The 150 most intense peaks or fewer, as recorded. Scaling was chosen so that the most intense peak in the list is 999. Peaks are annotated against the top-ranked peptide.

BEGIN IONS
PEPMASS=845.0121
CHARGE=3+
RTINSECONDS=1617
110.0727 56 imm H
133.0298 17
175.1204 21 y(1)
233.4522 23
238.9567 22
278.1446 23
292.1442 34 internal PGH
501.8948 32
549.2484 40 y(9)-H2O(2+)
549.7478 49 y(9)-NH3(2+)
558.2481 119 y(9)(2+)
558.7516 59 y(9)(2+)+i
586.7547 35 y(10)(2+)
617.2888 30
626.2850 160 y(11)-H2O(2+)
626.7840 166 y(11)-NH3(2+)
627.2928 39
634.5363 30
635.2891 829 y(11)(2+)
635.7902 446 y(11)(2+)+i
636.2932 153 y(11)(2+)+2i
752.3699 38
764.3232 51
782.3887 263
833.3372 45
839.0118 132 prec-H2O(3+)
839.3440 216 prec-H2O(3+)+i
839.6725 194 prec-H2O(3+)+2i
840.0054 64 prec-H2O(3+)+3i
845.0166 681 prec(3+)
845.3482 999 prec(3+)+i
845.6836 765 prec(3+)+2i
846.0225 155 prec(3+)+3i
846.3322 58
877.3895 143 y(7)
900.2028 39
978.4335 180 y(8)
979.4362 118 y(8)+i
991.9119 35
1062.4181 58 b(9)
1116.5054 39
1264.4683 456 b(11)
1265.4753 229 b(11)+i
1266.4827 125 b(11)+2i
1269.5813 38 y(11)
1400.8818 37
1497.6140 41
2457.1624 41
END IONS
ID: NEERDSDTDSDPGHTSENWGER
ID confidence: probable, 90%
Precursor mass error: +4.9 ppm; Matched intensity: 88%; Backbone bonds with an ion: 7 of 21; Protein's organism: Homo sapiens; Order not shown by the fragments: N1-D9, S10-D11, S16-E21

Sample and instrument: This sample is of Homo sapiens origin. Proteins were cut into peptides with trypsin. MS2 fragmentation method: HCD.